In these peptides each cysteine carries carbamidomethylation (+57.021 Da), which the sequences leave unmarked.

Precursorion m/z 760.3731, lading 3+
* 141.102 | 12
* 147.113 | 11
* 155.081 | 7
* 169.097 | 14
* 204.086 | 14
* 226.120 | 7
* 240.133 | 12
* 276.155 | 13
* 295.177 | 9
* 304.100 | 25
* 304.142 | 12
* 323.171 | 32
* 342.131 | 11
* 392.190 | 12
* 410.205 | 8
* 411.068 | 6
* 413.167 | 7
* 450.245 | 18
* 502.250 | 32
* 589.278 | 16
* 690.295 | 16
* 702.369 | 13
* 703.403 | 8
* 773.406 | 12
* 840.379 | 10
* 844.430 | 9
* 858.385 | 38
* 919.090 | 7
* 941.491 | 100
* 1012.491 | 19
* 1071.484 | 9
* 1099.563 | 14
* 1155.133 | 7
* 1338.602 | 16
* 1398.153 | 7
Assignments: int. PA-CO (141.102), y1+ (147.113), int. PG (155.081), int. PA (169.097), int. APG (226.120), int. APA (240.133), y2+ (276.155), int. PAPG (323.171), int. DEP (342.131), int. PGPAS (410.205), int. DEPA (413.167), y4+ (502.250), y5+ (589.278), b6+ (690.295), y6+ (702.369), y7+ (773.406), b8-H2O+ (840.379), y8+ (844.430), b8+ (858.385), y9+ (941.491), y11+ (1099.563), b14+ (1338.602)
Candidates, best first:
  TDKTDEPAPGPASAPAALSPEEK, probability 99%
Mods: none; Intensity explained: 73%; Bonds covered: 11 of 22; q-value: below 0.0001; From protein: Tensin-1 (TNS1, Q9GLM4)

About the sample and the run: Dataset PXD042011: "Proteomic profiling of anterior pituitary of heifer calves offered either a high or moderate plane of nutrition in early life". The sample derives from Bos taurus. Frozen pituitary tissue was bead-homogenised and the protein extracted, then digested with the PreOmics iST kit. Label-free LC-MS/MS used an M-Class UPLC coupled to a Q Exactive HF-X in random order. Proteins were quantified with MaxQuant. Experimental condition: material: anterior pituitary; time: 21 weeks of age. The proteins had been digested by trypsin. Ions fragmented via HCD.